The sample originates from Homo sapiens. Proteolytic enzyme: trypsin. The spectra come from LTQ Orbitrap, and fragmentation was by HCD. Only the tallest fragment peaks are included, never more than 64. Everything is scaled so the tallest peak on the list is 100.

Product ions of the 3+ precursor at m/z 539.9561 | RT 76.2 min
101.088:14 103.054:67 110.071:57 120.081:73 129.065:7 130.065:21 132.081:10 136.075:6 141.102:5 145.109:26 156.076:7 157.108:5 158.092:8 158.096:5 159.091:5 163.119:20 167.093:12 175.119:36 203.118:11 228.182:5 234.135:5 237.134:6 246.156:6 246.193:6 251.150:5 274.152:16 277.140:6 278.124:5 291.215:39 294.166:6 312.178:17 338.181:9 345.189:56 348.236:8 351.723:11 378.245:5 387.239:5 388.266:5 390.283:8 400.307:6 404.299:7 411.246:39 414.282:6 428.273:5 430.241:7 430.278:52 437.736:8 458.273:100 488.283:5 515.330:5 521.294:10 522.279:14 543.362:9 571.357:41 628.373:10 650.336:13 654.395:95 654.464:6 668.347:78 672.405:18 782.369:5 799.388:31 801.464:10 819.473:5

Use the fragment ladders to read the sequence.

The precursor sits at m/z 539.9561 with charge 3+, so the neutral mass is 1616.846 Da.

The y series is read from the C-terminus and starts from water plus a proton (19.018):
y1 175.119: +156.101 = R
y2 312.178: +137.059 = H
y3 411.246: +99.068 = V
y5 668.347: +257.101 = possibly A + W, or C(+57.02) + P, or E + Q
y6 799.388: +131.041 = M
What is left from the last y ion to MH+: 818.47 = residues left unassigned

The b ions, taken from the N-terminus, build up from a proton (1.007):
b1 274.152: +273.145 = E with the terminal +144.10
b2 345.189: +71.037 = A
b3 458.273: +113.084 = L/I
b4 571.357: +113.084 = L/I
b5 672.405: +101.048 = T
b6 819.473: +147.068 = F

Reading, N- to C-terminus: [+144.1021]-EALLTFM[gap 257.101]VHR (unresolved stretches are given as masses). L = Leu or Ile.

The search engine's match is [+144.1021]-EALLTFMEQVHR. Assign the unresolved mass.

257.101 Da is EQ, whose residues add up to 257.101.
Total: 1616.847 Da calculated, 1616.846 Da from the precursor.

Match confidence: firm
Matched peaks: {"458.273": "b3", "654.395": "b5-H2O", "668.347": "y5", "120.081": "imm. F", "110.071": "imm. H", "345.189": "b2", "430.278": "a3", "571.357": "b4", "411.246": "y3", "175.119": "y1", "799.388": "y6", "145.109": "intact tag", "672.405": "b5", "312.178": "y2", "274.152": "b1", "522.279": "y4-NH3", "650.336": "y5-H2O", "521.294": "y4-H2O", "801.464": "b6-H2O", "543.362": "a4", "158.092": "y1-NH3", "246.156": "a1", "294.166": "y2-H2O", "237.134": "VH internal", "819.473": "b6", "157.108": "y1-H2O"}